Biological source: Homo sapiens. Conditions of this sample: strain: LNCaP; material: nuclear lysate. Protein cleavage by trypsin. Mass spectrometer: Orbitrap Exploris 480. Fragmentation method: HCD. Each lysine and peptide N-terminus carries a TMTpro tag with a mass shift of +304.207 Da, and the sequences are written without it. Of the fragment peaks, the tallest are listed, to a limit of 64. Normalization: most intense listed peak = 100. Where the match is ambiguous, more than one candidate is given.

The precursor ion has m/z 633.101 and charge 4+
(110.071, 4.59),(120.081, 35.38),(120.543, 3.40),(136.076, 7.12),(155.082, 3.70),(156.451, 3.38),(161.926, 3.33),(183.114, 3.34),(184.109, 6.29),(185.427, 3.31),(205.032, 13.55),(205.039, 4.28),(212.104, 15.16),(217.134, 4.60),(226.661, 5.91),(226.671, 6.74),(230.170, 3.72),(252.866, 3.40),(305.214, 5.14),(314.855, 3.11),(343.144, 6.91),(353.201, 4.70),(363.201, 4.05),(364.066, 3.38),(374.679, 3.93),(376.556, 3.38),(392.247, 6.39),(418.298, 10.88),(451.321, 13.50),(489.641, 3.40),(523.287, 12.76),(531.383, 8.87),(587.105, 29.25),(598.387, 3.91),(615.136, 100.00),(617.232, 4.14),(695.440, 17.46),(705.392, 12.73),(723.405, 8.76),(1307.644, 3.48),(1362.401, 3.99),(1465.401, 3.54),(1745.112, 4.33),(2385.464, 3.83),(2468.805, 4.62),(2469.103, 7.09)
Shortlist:
- SMISLAGGLPNPNMFPFK (90%)
PTMs: only the fixed ones
Elemental formula: C104[13C]14H187N23[15N]4O29S2
Theoretical neutral mass: 2528.3781 Da
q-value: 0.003
Measured neutral mass: 2528.375 Da
Order not shown by the fragments: I3-S4, L5-F15
Identified fragments: 451.321 (y1), 598.387 (y2), 695.440 (y3), 392.247 (b1), 523.287 (b2), 723.405 (b4), 705.392 (b4-H2O), 343.144 (int(PNM)), 120.081 (immonium F), 305.214 (tag ion)